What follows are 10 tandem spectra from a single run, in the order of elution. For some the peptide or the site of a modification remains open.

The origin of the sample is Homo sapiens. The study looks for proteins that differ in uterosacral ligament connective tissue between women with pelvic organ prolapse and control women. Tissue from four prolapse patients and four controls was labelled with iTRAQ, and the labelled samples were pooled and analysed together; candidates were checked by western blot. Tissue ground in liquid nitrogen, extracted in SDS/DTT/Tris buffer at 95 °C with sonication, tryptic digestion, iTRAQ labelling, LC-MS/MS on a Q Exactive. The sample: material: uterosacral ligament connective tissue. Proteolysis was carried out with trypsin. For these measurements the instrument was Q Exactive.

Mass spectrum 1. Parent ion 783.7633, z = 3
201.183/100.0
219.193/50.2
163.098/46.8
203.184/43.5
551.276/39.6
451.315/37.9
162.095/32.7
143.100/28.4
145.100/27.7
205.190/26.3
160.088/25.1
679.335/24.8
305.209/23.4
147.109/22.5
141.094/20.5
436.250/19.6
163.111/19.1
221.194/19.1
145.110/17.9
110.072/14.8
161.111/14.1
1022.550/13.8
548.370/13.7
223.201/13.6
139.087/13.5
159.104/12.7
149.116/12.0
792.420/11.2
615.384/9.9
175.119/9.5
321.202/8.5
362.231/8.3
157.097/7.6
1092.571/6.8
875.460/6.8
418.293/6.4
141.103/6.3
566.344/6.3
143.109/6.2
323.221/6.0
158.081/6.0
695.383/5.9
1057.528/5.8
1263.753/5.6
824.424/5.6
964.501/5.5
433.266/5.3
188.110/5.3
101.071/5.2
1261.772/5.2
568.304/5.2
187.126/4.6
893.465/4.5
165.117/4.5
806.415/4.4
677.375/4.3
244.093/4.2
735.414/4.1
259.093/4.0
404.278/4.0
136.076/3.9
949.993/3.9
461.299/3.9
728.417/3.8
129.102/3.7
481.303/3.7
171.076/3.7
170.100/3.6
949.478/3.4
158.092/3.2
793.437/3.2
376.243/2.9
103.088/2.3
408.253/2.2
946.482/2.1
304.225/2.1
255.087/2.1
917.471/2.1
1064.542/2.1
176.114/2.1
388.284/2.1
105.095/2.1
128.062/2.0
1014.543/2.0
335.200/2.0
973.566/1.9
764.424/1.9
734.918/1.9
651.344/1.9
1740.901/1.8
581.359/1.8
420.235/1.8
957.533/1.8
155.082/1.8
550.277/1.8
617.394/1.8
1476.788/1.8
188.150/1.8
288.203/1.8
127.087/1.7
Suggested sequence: [iTRAQ8plex]-MDQITAQK[iTRAQ8plex]EEDK[iTRAQ8plex] selected as M+1
P(correct): 98%
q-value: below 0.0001
Labelled peaks: b2 = 551.276, y1 = 451.315, b3 = 679.335, cleaved tag = 305.209, b1 = 436.250, b4 = 792.420, b5-H2O = 875.460, y2 = 566.344, y3 = 695.383, y4 = 824.424, b6 = 964.501, Imm-Q = 101.071, b5 = 893.465, y4-H2O = 806.415, y3-H2O = 677.375, y7 2+ = 728.417, b11 2+ = 949.478, a1 = 408.253, a4 = 764.424, a3 = 651.344

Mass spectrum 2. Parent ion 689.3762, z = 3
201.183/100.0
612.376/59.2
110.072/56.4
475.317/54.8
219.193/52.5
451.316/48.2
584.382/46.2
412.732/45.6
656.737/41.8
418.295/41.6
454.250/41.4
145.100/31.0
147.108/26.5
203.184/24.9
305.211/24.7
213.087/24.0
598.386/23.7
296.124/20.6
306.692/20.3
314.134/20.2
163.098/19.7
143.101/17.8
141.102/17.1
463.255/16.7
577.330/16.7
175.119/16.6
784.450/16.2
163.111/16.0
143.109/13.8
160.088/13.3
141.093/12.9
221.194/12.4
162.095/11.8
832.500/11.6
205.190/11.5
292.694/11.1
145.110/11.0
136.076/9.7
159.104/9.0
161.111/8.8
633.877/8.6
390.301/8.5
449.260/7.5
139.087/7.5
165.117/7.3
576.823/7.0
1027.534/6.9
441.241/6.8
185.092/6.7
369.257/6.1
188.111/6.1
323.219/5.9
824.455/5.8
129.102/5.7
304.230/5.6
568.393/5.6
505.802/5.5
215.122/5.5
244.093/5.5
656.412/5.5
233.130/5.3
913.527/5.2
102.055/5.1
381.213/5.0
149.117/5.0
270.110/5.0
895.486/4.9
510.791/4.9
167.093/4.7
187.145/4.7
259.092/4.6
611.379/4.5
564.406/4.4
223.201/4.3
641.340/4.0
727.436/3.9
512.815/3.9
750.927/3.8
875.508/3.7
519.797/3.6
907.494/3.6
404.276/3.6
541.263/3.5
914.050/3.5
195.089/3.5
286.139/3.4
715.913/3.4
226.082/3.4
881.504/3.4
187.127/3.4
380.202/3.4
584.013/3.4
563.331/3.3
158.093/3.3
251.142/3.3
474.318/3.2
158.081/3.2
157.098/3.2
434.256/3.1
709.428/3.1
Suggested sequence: [iTRAQ8plex]-LGHPDTLN[Deamidated]QGEFK[iTRAQ8plex] selected as M+1
P(correct): 50%
Alternatives: [iTRAQ8plex]-LGHPDTLNQ[Deamidated]GEFK[iTRAQ8plex] selected as M+1 - 40%
Labelled peaks for the leading candidate: b3 = 612.376, Imm-H = 110.072, b2 = 475.317, y1 = 451.316, a3 = 584.382, b5 2+ = 412.732, b1 = 418.295, b6-H2O 2+ = 454.250, cleaved tag = 305.211, y2 = 598.386, internal-PDT-H2O = 296.124, b3 2+ = 306.692, internal-PDT = 314.134, b6 2+ = 463.255, y4 = 784.450, a1 = 390.301, y6 = 1027.534, b5 = 824.455, Imm-E = 102.055, y5-NH3 = 895.486, b7-H2O 2+ = 510.791, b9 2+ = 641.340, b7 2+ = 519.797, b6-H2O = 907.494, b4 = 709.428

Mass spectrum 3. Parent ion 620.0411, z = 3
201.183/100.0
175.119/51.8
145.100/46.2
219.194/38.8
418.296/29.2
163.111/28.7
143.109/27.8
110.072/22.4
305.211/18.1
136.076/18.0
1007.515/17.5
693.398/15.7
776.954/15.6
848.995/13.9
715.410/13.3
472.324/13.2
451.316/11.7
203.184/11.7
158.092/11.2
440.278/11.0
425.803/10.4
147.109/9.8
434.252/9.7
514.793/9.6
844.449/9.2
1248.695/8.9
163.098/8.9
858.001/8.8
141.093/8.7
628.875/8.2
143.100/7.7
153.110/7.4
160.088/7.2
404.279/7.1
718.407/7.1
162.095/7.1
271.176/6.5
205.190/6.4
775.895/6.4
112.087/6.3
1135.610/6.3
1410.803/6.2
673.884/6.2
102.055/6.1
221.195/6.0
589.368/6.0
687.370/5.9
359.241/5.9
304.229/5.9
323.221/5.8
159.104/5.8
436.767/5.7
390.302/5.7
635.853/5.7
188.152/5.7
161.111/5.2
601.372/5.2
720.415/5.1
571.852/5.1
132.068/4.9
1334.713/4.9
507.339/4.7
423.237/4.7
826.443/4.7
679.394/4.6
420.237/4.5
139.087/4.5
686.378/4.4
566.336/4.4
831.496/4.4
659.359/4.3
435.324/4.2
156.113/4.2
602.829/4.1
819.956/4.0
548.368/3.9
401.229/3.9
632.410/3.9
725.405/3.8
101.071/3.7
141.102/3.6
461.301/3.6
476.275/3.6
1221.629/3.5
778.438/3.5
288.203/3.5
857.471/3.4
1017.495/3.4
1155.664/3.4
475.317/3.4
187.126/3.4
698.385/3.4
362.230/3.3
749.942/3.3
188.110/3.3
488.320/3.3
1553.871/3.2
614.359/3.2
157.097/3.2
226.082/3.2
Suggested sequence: [iTRAQ8plex]-LK[iTRAQ8plex]YENELALR selected as M+1
P(correct): 99%
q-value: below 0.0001
Labelled peaks: y1 = 175.119, b1 = 418.296, cleaved tag = 305.211, Imm-Y = 136.076, y8 = 1007.515, b6 2+ = 693.398, b8-NH3 2+ = 776.954, y6 = 715.410, y4 = 472.324, y1-NH3 = 158.092, b2 2+ = 425.803, y7 = 844.449, b5 2+ = 628.875, y2-NH3 = 271.176, Imm-R-NH3 = 112.087, Imm-E = 102.055, y3 = 359.241, a1 = 390.302, y5 = 601.372, y9 2+ = 720.415, b4 2+ = 571.852, b3 2+ = 507.339, y7-H2O = 826.443, y2 = 288.203, y6-NH3 = 698.385, b7 2+ = 749.942

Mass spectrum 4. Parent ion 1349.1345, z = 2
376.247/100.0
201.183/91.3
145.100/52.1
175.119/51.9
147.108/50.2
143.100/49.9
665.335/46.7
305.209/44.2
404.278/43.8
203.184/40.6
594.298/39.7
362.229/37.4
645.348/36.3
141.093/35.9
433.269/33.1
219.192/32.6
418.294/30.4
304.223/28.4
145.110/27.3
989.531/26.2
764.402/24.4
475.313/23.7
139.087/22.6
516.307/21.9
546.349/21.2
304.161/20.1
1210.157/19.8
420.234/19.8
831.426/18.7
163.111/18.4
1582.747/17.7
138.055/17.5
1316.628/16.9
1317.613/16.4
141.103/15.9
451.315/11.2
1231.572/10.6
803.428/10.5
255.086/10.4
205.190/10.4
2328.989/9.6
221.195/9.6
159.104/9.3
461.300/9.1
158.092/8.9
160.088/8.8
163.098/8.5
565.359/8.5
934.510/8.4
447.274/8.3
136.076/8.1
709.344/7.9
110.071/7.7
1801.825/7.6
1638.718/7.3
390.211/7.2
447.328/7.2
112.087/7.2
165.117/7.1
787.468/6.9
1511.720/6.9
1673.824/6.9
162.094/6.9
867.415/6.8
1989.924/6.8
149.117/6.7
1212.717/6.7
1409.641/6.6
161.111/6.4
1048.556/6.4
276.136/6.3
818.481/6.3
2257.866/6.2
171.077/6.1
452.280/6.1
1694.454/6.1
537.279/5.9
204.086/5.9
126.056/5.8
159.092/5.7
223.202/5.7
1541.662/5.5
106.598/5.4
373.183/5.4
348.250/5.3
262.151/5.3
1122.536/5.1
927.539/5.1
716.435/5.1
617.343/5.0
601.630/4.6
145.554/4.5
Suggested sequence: [iTRAQ8plex]-AGM[Oxidation]EWYQTC[Carbamidomethyl]SNNGLVAGFQSR selected as M+1
P(correct): 98%
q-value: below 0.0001
Labelled peaks: b1 = 376.247, y1 = 175.119, y6 = 665.335, y5 = 594.298, b4-CH4SO = 645.348, b2 = 433.269, y7 = 764.402, b3-CH4SO = 516.307, b5-CH4SO = 831.426, parent-CH4SO 2+ = 1316.628, y1-NH3 = 158.092, y9 = 934.510, Imm-Y = 136.076, b4 = 709.344, y16 = 1801.825, y3 = 390.211, Imm-R-NH3 = 112.087, y13 = 1409.641, y10 = 1048.556, internal-AGF = 276.136, y4 = 537.279, Imm-W = 159.092, y3-NH3 = 373.183, a1 = 348.250, y2 = 262.151

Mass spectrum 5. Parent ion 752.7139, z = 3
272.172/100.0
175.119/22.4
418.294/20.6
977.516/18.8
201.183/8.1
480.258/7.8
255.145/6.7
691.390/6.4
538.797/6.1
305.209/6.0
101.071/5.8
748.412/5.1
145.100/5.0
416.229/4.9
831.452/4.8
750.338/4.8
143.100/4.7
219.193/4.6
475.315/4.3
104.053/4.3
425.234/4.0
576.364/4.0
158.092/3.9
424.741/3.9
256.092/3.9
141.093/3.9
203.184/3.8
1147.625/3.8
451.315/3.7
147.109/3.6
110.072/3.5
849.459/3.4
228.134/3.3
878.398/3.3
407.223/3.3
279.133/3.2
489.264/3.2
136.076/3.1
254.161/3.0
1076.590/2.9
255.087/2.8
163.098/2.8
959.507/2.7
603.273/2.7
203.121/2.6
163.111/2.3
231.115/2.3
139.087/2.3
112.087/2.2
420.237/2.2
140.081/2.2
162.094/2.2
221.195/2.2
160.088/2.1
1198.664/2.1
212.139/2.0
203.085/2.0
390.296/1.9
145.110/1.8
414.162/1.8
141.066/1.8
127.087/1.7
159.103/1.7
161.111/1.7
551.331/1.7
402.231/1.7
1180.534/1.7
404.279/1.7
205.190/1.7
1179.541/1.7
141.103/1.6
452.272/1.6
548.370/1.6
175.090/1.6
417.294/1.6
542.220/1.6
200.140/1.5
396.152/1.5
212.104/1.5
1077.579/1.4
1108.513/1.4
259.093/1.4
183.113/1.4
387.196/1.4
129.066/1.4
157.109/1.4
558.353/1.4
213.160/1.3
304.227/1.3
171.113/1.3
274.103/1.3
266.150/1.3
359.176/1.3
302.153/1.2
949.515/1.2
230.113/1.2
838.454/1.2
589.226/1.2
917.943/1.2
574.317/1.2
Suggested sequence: [iTRAQ8plex]-IGTDGTQVAMVQFTDDPR selected as M+1
P(correct): 99%
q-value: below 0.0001
Labelled peaks: y2 = 272.172, y1 = 175.119, b1 = 418.294, b7 = 977.516, y2-NH3 = 255.145, b4 = 691.390, cleaved tag = 305.209, Imm-Q = 101.071, b5 = 748.412, b6-H2O = 831.452, y6 = 750.338, b2 = 475.315, Imm-M = 104.053, b3 = 576.364, y1-NH3 = 158.092, internal-GTD-H2O = 256.092, b9 = 1147.625, b6 = 849.459, internal-QV = 228.134, y7 = 878.398, y2-H2O = 254.161, b8 = 1076.590, b7-H2O = 959.507, y5 = 603.273, internal-MV-CO = 203.121, internal-MV = 231.115, Imm-R-NH3 = 112.087, internal-AM = 203.085, a1 = 390.296, y10 13C = 1180.534, y10 = 1179.541, a3 = 548.370, internal-AM-CO = 175.090, internal-QV-CO = 200.140, internal-TQ-H2O = 212.104, y9 = 1108.513, y3 = 387.196, y1-H2O = 157.109, b3-H2O = 558.353, internal-VA = 171.113, internal-GTD = 274.103, internal-MVQ = 359.176, internal-VAM = 302.153, a7 = 949.515, internal-TQ = 230.113

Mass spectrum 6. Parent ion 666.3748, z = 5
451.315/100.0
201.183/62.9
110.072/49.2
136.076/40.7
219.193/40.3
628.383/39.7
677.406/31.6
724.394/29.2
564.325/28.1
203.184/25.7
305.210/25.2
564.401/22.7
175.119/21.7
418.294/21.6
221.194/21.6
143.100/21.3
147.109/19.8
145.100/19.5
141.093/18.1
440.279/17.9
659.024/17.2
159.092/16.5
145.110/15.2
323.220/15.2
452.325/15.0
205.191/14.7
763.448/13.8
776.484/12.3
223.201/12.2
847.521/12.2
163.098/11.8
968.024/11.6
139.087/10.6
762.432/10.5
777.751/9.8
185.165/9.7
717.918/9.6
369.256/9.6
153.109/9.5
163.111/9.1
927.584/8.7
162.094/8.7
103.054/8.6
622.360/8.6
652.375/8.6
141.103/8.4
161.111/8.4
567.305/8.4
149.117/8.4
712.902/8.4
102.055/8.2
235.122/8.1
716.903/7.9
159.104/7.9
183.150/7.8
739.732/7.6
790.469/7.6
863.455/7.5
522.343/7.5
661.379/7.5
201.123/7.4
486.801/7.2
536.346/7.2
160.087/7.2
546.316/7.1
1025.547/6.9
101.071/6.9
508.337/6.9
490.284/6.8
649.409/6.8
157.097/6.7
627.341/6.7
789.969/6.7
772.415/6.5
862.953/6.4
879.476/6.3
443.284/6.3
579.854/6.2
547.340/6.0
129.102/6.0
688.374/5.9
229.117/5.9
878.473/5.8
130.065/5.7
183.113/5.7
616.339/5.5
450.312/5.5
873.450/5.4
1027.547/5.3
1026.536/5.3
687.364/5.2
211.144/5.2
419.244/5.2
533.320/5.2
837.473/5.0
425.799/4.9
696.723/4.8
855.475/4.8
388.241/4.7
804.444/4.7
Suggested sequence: [iTRAQ8plex]-K[iTRAQ8plex]INESTQNWHQLENIGNFIK[iTRAQ8plex] selected as M+2
P(correct): 90%
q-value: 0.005
Labelled peaks: y1 = 451.315, Imm-H = 110.072, cleaved tag = 305.210, y2 = 564.401, b11 3+ = 659.024, Imm-W = 159.092, b8 2+ = 762.432, b14 3+ = 777.751, b1 2+ = 369.256, Imm-E = 102.055, b13 3+ = 739.732, Imm-Q = 101.071, b4 2+ = 547.340, b10 3+ = 616.339, b2 2+ = 425.799, b12 3+ = 696.723, b9 2+ = 855.475

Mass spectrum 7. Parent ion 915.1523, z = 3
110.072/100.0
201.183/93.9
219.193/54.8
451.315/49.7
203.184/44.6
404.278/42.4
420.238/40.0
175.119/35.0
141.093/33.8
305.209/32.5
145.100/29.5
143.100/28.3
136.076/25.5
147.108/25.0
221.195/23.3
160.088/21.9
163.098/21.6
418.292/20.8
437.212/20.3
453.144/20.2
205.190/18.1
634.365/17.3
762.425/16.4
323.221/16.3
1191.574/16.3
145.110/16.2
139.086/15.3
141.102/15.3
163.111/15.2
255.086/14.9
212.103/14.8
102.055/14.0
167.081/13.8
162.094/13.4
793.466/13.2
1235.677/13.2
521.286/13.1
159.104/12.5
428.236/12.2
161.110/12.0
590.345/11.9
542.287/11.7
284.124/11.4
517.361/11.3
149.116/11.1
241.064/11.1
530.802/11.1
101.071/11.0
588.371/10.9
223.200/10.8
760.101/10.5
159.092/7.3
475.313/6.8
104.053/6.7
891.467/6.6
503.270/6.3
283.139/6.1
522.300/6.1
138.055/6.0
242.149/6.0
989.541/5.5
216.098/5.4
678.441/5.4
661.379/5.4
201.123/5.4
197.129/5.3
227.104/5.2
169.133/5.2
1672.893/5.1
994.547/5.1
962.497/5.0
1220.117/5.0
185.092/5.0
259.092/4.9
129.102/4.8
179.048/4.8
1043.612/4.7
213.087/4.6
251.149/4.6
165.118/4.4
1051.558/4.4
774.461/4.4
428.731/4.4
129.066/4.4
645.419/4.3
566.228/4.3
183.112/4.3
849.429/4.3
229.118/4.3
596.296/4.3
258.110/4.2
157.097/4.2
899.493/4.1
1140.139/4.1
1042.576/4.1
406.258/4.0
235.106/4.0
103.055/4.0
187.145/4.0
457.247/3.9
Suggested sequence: [iTRAQ8plex]-DTLQEANDILNNLK[iTRAQ8plex]DFDR selected as M+1
P(correct): 80%
Alternatives: [iTRAQ8plex]-DTLQEANDILNN[Deamidated]LK[iTRAQ8plex]DFDR - 5%; [iTRAQ8plex]-DTLQEANDILN[Deamidated]NLK[iTRAQ8plex]DFDR - 5%
The 1 Da shift has two readings: isotope or deamidation.
Labelled peaks for the leading candidate: b1 = 420.238, y1 = 175.119, cleaved tag = 305.209, y3 = 437.212, b3 = 634.365, b4 = 762.425, b8 = 1191.574, Imm-E = 102.055, b2 = 521.286, Imm-Q = 101.071, b5 = 891.467, b2-H2O = 503.270, b6 = 962.497

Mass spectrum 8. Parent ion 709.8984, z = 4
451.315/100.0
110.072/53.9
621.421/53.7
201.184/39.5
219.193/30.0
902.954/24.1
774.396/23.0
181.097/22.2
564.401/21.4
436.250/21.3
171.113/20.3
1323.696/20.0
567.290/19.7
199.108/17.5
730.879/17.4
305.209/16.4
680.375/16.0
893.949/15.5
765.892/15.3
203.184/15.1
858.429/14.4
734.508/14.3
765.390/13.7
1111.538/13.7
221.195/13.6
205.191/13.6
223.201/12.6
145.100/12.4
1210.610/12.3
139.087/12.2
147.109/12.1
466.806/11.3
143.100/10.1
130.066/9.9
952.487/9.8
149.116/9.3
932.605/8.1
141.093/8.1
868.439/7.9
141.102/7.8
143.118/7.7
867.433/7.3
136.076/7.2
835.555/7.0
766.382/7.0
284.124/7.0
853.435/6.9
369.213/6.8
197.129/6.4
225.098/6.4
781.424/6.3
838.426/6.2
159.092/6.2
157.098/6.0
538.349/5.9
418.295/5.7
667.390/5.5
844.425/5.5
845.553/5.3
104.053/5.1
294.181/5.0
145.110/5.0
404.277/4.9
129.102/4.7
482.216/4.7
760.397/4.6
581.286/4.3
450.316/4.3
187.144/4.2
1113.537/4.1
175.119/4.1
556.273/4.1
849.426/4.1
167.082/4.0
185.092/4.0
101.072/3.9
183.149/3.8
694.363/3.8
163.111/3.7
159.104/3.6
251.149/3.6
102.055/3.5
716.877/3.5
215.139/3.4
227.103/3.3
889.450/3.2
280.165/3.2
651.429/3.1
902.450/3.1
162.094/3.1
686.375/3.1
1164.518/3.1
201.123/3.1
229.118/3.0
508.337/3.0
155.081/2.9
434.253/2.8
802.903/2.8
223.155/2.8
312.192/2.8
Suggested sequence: [iTRAQ8plex]-MMITSQDVLHSWAVPTLGLK[iTRAQ8plex] selected as M+1
P(correct): 99%
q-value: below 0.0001
Labelled peaks: y1 = 451.315, Imm-H = 110.072, y3 = 621.421, b13 2+ = 902.954, b11 2+ = 774.396, internal-PT-H2O = 181.097, y2 = 564.401, b1 = 436.250, internal-AV = 171.113, b9 = 1323.696, b2 = 567.290, internal-PT = 199.108, b10 2+ = 730.879, b3 = 680.375, b13-H2O 2+ = 893.949, b11-H2O 2+ 13C = 765.892, b12-H2O 2+ = 858.429, y4 = 734.508, b11-H2O 2+ = 765.390, b7 = 1111.538, b8 = 1210.610, y6 2+ = 466.806, b14 2+ = 952.487, y6 = 932.605, internal-AV-CO = 143.118, b12 2+ = 867.433, y5 = 835.555, internal-AVPT = 369.213, internal-VP = 197.129, internal-HS = 225.098, b4 = 781.424, Imm-W = 159.092, Imm-M = 104.053, internal-PTL-H2O = 294.181, internal-HSWA = 482.216, internal-IT-CO = 187.144, Imm-Q = 101.072, internal-LH = 251.149, internal-IT = 215.139, internal-LH-CO = 223.155, internal-PTL = 312.192

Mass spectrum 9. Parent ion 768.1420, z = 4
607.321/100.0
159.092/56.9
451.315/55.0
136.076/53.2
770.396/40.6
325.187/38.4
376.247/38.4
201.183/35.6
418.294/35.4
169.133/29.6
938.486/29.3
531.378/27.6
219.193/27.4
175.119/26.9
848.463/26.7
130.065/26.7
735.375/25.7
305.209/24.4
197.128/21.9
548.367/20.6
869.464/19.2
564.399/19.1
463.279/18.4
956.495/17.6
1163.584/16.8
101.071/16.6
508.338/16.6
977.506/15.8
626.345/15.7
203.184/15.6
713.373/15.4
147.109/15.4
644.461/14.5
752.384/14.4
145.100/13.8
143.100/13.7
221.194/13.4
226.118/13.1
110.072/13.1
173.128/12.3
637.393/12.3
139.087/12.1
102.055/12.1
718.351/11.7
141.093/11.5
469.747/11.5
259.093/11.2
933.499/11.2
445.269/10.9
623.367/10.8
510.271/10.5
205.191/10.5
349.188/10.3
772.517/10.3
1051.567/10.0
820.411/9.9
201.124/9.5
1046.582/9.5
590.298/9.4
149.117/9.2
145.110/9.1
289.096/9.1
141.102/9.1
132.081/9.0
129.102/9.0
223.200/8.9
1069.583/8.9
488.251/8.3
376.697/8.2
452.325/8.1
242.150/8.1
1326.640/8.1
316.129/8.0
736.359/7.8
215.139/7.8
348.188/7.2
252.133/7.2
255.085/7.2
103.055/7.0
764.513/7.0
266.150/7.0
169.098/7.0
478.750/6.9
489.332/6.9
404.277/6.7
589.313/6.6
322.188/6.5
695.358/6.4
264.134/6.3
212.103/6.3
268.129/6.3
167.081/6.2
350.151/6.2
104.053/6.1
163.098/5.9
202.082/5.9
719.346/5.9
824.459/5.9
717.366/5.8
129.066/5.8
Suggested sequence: [iTRAQ8plex]-ASYSGVSLFSNPVQYWEIQPSTFR selected as M+2
P(correct): 95%
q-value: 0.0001
Labelled peaks: y5 = 607.321, Imm-W = 159.092, Imm-Y = 136.076, b5 = 770.396, internal-PVQ = 325.187, b1 = 376.247, internal-PV-CO = 169.133, b7-H2O = 938.486, y1 = 175.119, y7 = 848.463, y6 = 735.375, internal-PV = 197.128, b6 = 869.464, b2 = 463.279, b7 = 956.495, y9 = 1163.584, Imm-Q = 101.071, y8 = 977.506, b3 = 626.345, b4 = 713.373, b5-H2O = 752.384, internal-QP = 226.118, internal-SL-CO = 173.128, Imm-E = 102.055, y6-NH3 = 718.351, b2-H2O = 445.269, y4 = 510.271, b8-H2O = 1051.567, internal-SL = 201.124, y5-NH3 = 590.298, b8 = 1069.583, internal-PVQY = 488.251, internal-IQ = 242.150, y10 = 1326.640, internal-WE = 316.129, y5-H2O = 589.313, y2 = 322.188, b4-H2O = 695.358, internal-NP = 212.103, internal-YW = 350.151, internal-SN = 202.082, y11-NH3 2+ = 719.346, y6-H2O = 717.366

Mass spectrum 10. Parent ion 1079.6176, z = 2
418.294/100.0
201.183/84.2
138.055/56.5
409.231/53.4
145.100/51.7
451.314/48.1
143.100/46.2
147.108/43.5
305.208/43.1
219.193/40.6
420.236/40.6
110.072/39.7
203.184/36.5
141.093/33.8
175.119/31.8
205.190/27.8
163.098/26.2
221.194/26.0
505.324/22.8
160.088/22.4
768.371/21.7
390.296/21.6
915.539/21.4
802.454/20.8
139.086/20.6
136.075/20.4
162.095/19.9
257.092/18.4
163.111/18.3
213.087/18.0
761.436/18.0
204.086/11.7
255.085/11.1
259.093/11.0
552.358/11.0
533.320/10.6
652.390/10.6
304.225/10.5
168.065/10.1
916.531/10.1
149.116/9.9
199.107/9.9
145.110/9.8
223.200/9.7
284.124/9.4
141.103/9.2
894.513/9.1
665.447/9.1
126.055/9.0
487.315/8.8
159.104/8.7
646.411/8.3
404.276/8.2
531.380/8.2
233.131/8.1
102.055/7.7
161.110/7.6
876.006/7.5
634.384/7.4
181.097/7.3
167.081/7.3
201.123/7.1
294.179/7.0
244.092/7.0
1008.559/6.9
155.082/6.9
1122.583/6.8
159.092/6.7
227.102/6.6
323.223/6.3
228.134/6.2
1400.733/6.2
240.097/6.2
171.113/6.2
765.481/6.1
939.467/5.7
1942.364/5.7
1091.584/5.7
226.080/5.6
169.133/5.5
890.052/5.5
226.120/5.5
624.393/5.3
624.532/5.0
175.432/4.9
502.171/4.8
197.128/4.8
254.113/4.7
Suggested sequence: [iTRAQ8plex]-ISFLENNLEQLTK[iTRAQ8plex] selected as M+1
P(correct): 95%
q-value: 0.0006
Labelled peaks: b1 = 418.294, y1 = 451.314, cleaved tag = 305.208, b2 = 505.324, a1 = 390.296, y2 = 552.358, b3 = 652.390, b5 = 894.513, y3 = 665.447, b2-H2O = 487.315, Imm-E = 102.055, b3-H2O = 634.384, b6 = 1008.559, b7 = 1122.583, b4 = 765.481, a3 = 624.393